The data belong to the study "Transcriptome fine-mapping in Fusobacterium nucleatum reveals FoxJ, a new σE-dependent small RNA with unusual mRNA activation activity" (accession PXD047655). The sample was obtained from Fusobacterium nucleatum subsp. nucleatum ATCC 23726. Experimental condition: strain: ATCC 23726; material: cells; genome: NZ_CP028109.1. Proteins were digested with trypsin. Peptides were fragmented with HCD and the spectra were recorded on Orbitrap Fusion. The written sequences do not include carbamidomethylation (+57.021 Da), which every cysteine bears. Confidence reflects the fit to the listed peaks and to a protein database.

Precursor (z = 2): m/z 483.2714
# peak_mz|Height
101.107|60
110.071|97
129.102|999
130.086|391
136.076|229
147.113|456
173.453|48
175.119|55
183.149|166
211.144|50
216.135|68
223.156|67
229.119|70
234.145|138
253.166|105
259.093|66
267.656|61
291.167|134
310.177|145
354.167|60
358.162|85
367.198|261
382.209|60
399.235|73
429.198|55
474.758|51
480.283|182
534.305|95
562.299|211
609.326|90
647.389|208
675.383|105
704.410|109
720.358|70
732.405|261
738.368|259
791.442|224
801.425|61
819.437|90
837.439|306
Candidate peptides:
* KVEELGYK, probability 98%
Modified residues: none
Calculated mass: 964.5229 Da
Bonds covered: 7 of 7
Protein: Putative TIGR01619 family protein (HMPREF0397_0138, D5RAA3)
Position in protein: 194-201
Taxon: Fusobacterium nucleatum
Marked peaks:
ion	m/z
y1-H2O+	129.102
y1+	147.113
y1-NH3+	130.086
y7+	837.439
y3+	367.198
y6+	738.368
imm. Y	136.076
y4+	480.283
y2+	310.177
b5-H2O++	291.167
y5+	609.326
VEE internal	358.162
y6-H2O+	720.358
VE internal	229.119
EE internal	259.093
a1+	101.107
EELG internal	429.198
precursor-NH3++	474.758
b2-NH3+	211.144